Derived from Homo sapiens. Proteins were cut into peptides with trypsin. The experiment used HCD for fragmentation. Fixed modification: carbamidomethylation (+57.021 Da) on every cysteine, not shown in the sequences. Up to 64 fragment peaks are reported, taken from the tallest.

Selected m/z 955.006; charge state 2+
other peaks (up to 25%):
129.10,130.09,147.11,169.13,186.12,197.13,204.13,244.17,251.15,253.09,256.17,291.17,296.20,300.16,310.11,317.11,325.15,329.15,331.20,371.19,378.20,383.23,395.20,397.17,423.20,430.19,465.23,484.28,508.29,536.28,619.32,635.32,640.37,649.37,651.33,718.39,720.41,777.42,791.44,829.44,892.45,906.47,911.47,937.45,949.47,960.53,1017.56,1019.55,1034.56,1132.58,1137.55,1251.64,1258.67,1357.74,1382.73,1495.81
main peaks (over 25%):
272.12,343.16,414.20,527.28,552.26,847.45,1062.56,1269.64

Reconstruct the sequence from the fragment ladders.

With a charge of 2+, the precursor at m/z 955.006 amounts to 1907.997 Da as a neutral molecule.

y series read C-terminus first; origin at water plus a proton (19.018):
y1 147.11: +128.09 = K
y2 204.13: +57.02 = G
y3 291.17: +87.04 = S
y4 378.20: +87.03 = S
y5 465.23: +87.03 = S
y6 552.26: +87.03 = S
y7 651.33: +99.07 = V
y9 847.45: +196.12 = a gap (could be P + V, in either order)
y10 960.53: +113.08 = L/I
y11 1017.56: +57.03 = G
y12 1132.58: +115.02 = D
y13 1269.64: +137.06 = H
y14 1382.73: +113.09 = L/I
y15 1495.81: +113.08 = L/I
Going from the last y ion to the whole peptide (MH+): 413.19 = an unresolved gap

Start at 1.007 (a proton) and follow the b series from the N-terminus:
b2 272.12: +271.11 = a gap (could be D + R, in either order)
b3 343.16: +71.04 = A
b4 414.20: +71.04 = A
b5 527.28: +113.08 = L/I
b6 640.37: +113.09 = L/I
b7 777.42: +137.05 = H
b8 892.45: +115.03 = D
b9 949.47: +57.02 = G
b10 1062.56: +113.09 = L/I
b12 1258.67: +196.11 = a gap (could be P + V, in either order)
b13 1357.74: +99.07 = V

Together the steps give [gap 271.11]AALLHDGL[gap 196.11]VSSSSGK, with each open stretch written as its mass. L is written for L/I.

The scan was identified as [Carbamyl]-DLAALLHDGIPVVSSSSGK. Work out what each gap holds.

[Carbamyl]-DL weighs 271.117, for the gap of 271.11.
PV weighs 196.121, for the gap of 196.11.
Its calculated mass is 1907.995 Da, and the precursor gives 1907.997.

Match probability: 99%
Fragment ions: 129.10 y1-H2O | 130.09 y1-NH3 | 147.11 y1 | 169.13 PV-CO internal | 186.12 y2-H2O | 197.13 PV internal | 204.13 y2 | 251.15 LH internal | 253.09 HD internal | 256.17 LAA internal | 272.12 b2 | 291.17 y3 | 296.20 PVV internal | 310.11 HDG internal | 325.15 b3-H2O | 343.16 b3 | 378.20 y4 | 383.23 PVVS internal | 414.20 b4 | 423.20 LHDG internal | 465.23 y5 | 527.28 b5 | 552.26 y6 | 635.32 y13^2 | 640.37 b6 | 651.33 y7 | 777.42 b7 | 829.44 y9-H2O | 847.45 y9 | 892.45 b8 | 949.47 b9 | 960.53 y10 | 1017.56 y11 | 1034.56 a10 | 1062.56 b10 | 1132.58 y12 | 1251.64 y13-H2O | 1258.67 b12 | 1269.64 y13 | 1357.74 b13 | 1382.73 y14 | 1495.81 y15